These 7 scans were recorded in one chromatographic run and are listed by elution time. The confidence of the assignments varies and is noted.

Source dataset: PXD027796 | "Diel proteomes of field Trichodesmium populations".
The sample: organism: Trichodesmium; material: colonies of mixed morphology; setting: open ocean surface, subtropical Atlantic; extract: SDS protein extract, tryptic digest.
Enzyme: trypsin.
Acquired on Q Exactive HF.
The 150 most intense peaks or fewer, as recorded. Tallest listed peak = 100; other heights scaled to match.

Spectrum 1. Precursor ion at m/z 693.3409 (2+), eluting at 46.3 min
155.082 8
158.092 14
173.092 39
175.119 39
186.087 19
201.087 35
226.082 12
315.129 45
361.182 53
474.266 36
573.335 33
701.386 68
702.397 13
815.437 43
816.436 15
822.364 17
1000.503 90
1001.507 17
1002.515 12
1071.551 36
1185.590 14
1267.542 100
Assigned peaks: y1-NH3 = 158.092, a2 = 173.092, y1 = 175.119, NA internal = 186.087, b2 = 201.087, b3 = 315.129, y3 = 361.182, y4 = 474.266, y5 = 573.335, y7 = 701.386, y8 = 815.437, y8 isotope = 816.436, y10 = 1000.503, y10 isotope = 1001.507, y10 2nd isotope = 1002.515, y11 = 1071.551, y12 = 1185.590
Peptide: AENAGQNGAVIGER [very high, 99%]
Error: -1.6 ppm
Explained intensity: 80%
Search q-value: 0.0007
Specificity: one end was not made by the enzyme
Residues whose order the peaks leave open: A1-E2, G5-Q6, G8-A9, G12-E13

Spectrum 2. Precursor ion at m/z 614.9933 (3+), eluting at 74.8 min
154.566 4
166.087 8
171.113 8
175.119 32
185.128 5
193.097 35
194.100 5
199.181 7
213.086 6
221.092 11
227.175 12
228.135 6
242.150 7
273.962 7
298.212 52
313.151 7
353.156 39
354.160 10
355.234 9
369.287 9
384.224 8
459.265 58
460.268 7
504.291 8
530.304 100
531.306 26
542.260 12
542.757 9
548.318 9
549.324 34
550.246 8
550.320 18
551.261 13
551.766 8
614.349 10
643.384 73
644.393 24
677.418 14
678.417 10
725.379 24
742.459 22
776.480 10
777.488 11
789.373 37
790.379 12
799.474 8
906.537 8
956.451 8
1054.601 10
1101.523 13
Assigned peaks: AV internal = 171.113, y1 = 175.119, IA internal = 185.128, GAV internal = 228.135, IAG internal = 242.150, PGTG internal = 313.151, y5 = 459.265, y5 isotope = 460.268, y6 = 530.304, y6 isotope = 531.306, b11-H2O²⁺ = 542.260, b4 = 550.246, b11²⁺ = 551.261, b11²⁺ isotope = 551.766, y7 = 643.384, y7 isotope = 644.393, y8 = 742.459, b7 = 789.373, b7 isotope = 790.379, y9 = 799.474, y12 = 1054.601, b11 = 1101.523
Peptide: VMM(diox)RPAAPGTGVIAGGAVR [very low, 20%] or VM(diox)MRPAAPGTGVIAGGAVR [very low, 15%] or anything else [moderate, 65%]
Too few site-determining ions to place the modification firmly.

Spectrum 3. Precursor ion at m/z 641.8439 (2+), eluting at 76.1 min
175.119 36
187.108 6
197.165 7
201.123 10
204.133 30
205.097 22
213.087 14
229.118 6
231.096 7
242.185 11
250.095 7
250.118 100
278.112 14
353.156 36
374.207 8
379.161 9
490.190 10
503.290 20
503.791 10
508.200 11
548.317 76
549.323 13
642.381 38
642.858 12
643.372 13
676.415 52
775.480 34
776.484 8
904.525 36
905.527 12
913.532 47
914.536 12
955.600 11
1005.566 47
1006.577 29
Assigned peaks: y1 = 175.119, EV-CO internal = 201.123, TE-H2O internal = 213.087, EV internal = 229.118, TE internal = 231.096, a2 = 250.118, b2 = 278.112, PYL internal = 374.207, b3 = 379.161, b4-H2O = 490.190, y8²⁺ = 503.290, y8²⁺ isotope = 503.791, b4 = 508.200, y4 = 548.317, y4 isotope = 549.323, y5 = 676.415, y6 = 775.480, y6 isotope = 776.484, y7 = 904.525, y7 isotope = 905.527, y8 = 1005.566, y8 isotope = 1006.577
Peptide: (cam)-GYTEVKPYLR [moderate, 70%] or anything else [very low, 30%]

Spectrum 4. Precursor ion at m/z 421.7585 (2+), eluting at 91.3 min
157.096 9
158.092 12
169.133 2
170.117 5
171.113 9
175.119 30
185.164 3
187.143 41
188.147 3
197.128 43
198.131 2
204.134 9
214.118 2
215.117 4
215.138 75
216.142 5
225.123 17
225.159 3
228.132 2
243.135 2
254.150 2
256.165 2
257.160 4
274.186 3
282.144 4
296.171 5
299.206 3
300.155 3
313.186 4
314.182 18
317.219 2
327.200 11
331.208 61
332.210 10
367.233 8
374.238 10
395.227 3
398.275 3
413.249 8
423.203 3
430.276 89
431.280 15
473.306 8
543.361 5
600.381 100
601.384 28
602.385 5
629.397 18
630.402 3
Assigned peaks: VG internal = 157.096, y1-NH3 = 158.092, IG internal = 171.113, y1 = 175.119, a2 = 215.138, a2 isotope = 216.142, b2-H2O = 225.123, b2 = 243.135, VGV internal = 256.165, y2-NH3 = 257.160, y2 = 274.186, b3-H2O = 282.144, b3 = 300.155, y3-NH3 = 314.182, GLVG internal = 327.200, y3 = 331.208, y3 isotope = 332.210, b4-H2O = 395.227, y4 = 430.276, y4 isotope = 431.280, y5 = 543.361, y6 = 600.381, y6 isotope = 601.384, y6 2nd isotope = 602.385
Peptide: EIGLVGVR [very high, 99%]
Error: +0.3 ppm
Explained intensity: 73%
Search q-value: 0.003
Specificity: one end was not made by the enzyme
Residues whose order the peaks leave open: E1-I2

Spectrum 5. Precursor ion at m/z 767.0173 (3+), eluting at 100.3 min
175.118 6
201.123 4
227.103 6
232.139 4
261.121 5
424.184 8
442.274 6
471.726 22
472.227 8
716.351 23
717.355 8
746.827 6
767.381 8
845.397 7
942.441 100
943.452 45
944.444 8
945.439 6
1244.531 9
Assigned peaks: y1 = 175.118, PE internal = 227.103, y2 = 232.139, PY internal = 261.121, PYY internal = 424.184, y4 = 442.274, y8²⁺ = 471.726, y8²⁺ isotope = 472.227, y6 = 716.351, y6 isotope = 717.355, y7 = 845.397, y8 = 942.441, y8 isotope = 943.452, b10 = 1244.531
Peptide: ASEEM(ox)EKPYYIPENC(cam)PIGR [moderate, 75%] or ASEEMEKP(ox)YYIPENC(cam)PIGR [very low, 10%]
Too few site-determining ions to place the modification firmly.

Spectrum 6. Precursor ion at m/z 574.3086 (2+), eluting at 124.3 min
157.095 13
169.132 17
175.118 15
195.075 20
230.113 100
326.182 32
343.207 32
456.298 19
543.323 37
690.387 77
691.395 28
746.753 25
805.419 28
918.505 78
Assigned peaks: none made
Peptide: no confident match

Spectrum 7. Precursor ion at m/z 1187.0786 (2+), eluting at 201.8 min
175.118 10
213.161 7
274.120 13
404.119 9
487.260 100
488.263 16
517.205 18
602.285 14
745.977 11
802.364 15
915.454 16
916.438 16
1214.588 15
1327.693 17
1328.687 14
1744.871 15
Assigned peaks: y1 = 175.118, b2 = 274.120, C(cam)DQ internal = 404.119, y4 = 487.260, y4 isotope = 488.263, b4 = 517.205, y5 = 602.285, y7 = 802.364, y8 = 915.454, y11 = 1214.588
Peptide: IC(cam)DQISDTIIDAILAQ(deam)DPQSR [high, 90%]
Error: -4.3 ppm
Explained intensity: 74%
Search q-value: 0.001
Residues whose order the peaks leave open: I1-C2, D3-Q4, I5-I10, D11-I13, A15-Q16, P18-S20